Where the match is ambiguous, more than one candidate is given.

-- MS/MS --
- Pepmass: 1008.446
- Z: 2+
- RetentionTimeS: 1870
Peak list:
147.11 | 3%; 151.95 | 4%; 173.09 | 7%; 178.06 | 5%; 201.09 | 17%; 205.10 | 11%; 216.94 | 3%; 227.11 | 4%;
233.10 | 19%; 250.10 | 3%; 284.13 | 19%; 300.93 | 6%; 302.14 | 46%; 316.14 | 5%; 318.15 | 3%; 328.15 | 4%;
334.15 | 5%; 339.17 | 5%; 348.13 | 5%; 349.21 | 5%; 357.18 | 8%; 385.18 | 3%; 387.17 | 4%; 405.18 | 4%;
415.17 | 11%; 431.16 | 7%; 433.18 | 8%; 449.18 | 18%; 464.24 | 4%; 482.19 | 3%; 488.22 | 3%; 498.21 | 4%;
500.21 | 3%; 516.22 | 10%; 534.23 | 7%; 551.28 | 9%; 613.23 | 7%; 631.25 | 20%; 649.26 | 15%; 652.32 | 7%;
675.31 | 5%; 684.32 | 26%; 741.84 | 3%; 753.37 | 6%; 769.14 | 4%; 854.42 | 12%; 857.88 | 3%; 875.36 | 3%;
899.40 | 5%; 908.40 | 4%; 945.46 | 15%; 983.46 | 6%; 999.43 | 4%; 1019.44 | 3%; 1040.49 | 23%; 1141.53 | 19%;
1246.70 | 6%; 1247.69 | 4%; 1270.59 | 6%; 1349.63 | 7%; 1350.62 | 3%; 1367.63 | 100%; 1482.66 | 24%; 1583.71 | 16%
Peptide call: AETMTDPETGETTTSDTTK
ID confidence: very high, 99%
Molecular formula: C79H130N20O39S
Bonds covered: 16 of 18
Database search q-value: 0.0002
Protein match: Transporter (RAK27_06605, A0AAW9JUR0)
Protein positions: 134-152
Organism: Carnobacterium maltaromaticum
Precursor neutral mass: 2014.877 Da
Marked peaks: y_1 at 147.11, a_2 at 173.09, b_2 at 201.09, internal TM-CO at 205.10, internal PE at 227.11, internal TM at 233.10, b_3-H2O at 284.13, b_3 at 302.14, internal TMT-H2O at 316.14, internal PET at 328.15, internal TMT at 334.15, internal MTD at 348.13, y_3 at 349.21, internal PETG at 385.18, a_4 at 405.18, b_4-H2O at 415.17, b_4 at 433.18, internal TMTD at 449.18, y_4 at 464.24, b_5-H2O at 516.22, b_5 at 534.23, y_5 at 551.28, b_6-H2O at 631.25, b_6 at 649.26, y_6 at 652.32, y_13²⁺ at 684.32, y_14²⁺ at 741.84, y_7 at 753.37, y_8 at 854.42, y_16²⁺ at 857.88, b_8 at 875.36, y_17-H2O²⁺ at 899.40, y_9 at 983.46, y_10 at 1040.49, y_11 at 1141.53, y_12 at 1270.59, y_13-H2O at 1349.63, y_13-NH3 at 1350.62, y_13 at 1367.63, y_14 at 1482.66, y_15 at 1583.71

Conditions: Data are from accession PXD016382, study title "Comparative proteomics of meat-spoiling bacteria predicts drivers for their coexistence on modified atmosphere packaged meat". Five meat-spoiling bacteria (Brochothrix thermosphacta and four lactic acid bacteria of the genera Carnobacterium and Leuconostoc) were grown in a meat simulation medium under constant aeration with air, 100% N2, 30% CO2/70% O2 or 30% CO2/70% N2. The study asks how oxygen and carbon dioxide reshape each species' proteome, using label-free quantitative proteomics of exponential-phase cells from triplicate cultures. Sample conditions: material: bacterial cells; medium: meat simulation medium; time: exponential growth phase. Enzyme used for proteolysis: trypsin. Note that the data were acquired on Q Exactive HF-X with HCD fragmentation.